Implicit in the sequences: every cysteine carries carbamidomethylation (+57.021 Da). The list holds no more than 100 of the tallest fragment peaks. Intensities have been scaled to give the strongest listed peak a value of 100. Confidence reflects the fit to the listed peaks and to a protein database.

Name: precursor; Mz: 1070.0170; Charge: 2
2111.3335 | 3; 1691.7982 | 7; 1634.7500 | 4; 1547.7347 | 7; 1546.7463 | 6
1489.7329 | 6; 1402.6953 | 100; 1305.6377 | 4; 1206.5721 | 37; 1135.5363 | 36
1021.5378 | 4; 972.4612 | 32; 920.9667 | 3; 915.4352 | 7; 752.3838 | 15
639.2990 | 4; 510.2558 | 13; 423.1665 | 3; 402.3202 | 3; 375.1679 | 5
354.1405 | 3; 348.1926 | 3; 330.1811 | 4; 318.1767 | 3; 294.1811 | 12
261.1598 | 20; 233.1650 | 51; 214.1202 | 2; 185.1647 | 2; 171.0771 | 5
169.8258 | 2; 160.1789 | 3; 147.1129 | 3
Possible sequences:
1. FISTGSGSPVAYGYLESEFK - 0.99
Chemical formula: C99H143N21O32 | Calculated monoisotopic mass: 2138.0208 Da | Precursor error: -0.6 ppm | Cleavages seen: 14 of 19 | From protein: Proteasome subunit beta (psmB2, A0A060HI51) | Residues: 145-164 | Stretches of unproven order: F1-I2, T4-S6, G13-Y14, S17-E18
Ion assignments: 147.11 = y1+ | 233.17 = a2+ | 261.16 = b2+ | 294.18 = y2+ | 330.18 = b3-H2O+ | 348.19 = b3+ | 510.26 = y4+ | 639.30 = y5+ | 752.38 = y6+ | 972.46 = y8+ | 1135.54 = y9+ | 1206.57 = y10+ | 1305.64 = y11+ | 1402.70 = y12+ | 1489.73 = y13+ | 1546.75 = y14+

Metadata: The sample material stems from Nitrososphaera viennensis EN76. Sample details: strain: EN76; material: cells; treatment: copper limitation (TETA chelator); time: 13 days; extract: TRIzol protein extract. The digesting enzyme was trypsin. Spectrometer: Q Exactive Plus. Fragment m/z values are singly charged equivalents where a charge could be assigned, and as recorded otherwise.